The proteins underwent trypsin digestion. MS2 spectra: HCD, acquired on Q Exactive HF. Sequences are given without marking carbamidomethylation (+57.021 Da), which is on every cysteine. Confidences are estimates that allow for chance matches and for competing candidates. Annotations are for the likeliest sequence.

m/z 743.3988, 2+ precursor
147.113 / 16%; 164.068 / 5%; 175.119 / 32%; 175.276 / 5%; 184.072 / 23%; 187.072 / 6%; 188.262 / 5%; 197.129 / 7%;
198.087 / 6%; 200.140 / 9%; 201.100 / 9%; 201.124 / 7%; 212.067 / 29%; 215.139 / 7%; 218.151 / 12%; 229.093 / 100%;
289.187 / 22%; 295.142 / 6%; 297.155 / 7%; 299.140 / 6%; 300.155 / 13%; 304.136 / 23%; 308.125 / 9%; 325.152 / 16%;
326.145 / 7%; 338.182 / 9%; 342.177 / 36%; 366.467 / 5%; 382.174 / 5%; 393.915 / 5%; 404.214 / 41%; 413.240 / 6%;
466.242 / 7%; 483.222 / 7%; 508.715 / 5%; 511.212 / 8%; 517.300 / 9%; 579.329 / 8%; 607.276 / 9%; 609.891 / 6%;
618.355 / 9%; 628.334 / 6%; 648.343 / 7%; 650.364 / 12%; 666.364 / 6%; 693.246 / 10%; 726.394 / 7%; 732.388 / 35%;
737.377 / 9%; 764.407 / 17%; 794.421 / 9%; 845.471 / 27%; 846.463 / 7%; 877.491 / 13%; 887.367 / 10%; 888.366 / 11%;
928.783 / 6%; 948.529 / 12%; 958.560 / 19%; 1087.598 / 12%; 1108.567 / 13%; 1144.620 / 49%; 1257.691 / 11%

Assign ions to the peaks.
y1 147.113, y2 218.151, y3 289.187, y4 404.214, y5 517.300, y7 732.388, y8 845.471, y9 958.560, y10 1087.598, y11 1144.620, y12 1257.691, b2 229.093, b3 342.177, y2-18 200.140, y2-17 201.124, b2-17 212.067, b3-17 325.152, b4-17 382.174, b5-17 511.212, b7-17 737.377, a2 201.100, internal-GE 187.072, internal-TL-18 197.129, internal-TL 215.139, internal-LGE 300.155, internal-LGEL 413.240

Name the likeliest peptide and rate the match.
NNLGELINTLN(+0.98)AAK (99%)

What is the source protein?
Triosephosphate isomerase (TPI1, Q5E956), residues 20 to 33.